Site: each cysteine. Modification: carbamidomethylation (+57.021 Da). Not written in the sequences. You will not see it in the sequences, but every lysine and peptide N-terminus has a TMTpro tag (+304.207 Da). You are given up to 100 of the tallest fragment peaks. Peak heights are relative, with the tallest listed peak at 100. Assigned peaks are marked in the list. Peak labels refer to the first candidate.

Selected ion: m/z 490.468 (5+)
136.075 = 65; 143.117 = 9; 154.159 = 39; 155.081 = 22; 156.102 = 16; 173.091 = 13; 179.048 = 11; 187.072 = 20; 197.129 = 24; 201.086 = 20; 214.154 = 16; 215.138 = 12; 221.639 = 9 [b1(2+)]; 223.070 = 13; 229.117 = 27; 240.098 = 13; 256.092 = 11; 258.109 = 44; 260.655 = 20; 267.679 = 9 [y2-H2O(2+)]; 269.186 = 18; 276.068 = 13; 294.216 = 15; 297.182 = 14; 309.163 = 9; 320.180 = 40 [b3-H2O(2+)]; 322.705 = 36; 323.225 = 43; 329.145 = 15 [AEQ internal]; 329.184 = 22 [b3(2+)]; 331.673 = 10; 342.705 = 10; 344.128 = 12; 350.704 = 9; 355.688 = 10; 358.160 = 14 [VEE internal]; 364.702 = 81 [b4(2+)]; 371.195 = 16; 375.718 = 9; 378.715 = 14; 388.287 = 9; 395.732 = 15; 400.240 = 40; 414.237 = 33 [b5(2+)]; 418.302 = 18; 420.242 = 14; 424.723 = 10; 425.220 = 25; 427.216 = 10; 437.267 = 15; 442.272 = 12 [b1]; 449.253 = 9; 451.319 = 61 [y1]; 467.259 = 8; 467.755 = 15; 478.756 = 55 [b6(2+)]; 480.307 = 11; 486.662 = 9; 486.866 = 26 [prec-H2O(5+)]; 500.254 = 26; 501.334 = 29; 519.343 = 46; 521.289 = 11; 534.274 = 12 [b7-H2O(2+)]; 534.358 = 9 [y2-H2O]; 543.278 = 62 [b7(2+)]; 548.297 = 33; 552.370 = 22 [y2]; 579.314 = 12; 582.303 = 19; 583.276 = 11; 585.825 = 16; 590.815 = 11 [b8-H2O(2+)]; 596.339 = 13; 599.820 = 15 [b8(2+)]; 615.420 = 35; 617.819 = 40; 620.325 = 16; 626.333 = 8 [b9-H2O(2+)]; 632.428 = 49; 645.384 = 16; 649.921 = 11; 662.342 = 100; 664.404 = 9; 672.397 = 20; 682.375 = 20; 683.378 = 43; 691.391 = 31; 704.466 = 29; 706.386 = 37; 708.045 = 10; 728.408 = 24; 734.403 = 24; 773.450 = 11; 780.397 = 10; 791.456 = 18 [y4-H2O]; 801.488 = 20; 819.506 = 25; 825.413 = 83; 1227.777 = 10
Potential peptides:
#1 HSQAVEELAEQLEQTK: high, 99%
Modifications: only the fixed ones | Formula: C93[13C]14H176N24[15N]4O36 | Theoretical neutral mass: 2447.3153 Da | Explained intensity: 24% | Bond coverage: 9 of 15 | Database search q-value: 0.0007 | Taxon: Homo sapiens

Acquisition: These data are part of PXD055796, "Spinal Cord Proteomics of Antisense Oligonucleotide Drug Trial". Sample organism: Homo sapiens. Sample details: run type: fraction series; material: spinal cord tissue; extract: high-pH reversed-phase peptide fraction; fraction: 60. Digestion enzyme: trypsin. Peptides were fragmented with HCD and the spectra were recorded on Orbitrap Astral.